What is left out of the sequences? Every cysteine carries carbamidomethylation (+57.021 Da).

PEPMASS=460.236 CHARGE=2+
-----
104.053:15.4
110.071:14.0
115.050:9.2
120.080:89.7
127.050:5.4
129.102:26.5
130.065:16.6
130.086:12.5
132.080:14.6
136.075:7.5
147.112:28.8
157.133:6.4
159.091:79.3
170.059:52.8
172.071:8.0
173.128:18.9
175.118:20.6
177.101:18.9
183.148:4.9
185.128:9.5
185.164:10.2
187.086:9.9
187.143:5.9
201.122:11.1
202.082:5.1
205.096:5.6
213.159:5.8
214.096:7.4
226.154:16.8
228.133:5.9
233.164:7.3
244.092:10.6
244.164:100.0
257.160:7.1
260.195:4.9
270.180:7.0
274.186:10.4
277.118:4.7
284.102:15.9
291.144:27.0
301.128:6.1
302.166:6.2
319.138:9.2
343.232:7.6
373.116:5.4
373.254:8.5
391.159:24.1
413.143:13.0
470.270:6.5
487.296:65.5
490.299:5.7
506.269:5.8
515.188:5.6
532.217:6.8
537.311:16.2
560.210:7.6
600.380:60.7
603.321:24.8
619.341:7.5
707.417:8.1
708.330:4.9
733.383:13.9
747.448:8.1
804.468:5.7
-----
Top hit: WNEFVPK (99%)
Molecular formula: C45H62N10O11
Calculated mass: 918.4600 Da
Observed mass: 918.457 Da
Stretches of unproven order: none
Ion assignments:
y1 147.112
y2 244.164
y3 343.232
y4 490.299
y5 619.341
y6 733.383
b2 301.128
y1-H2O 129.102
y1-NH3 130.086
y2-H2O 226.154
b2-NH3 284.102
b3-NH3 413.143
b4-NH3 560.210
int NEF 391.159
immonium F 120.080
immonium W 159.091

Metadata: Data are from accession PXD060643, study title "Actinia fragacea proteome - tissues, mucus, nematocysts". Sample from Actinia fragacea. Sample details: extract: SDT buffer protein extract, trypsin digest. Cleavage enzyme: trypsin. Fragmentation: HCD; instrument: Q Exactive HF.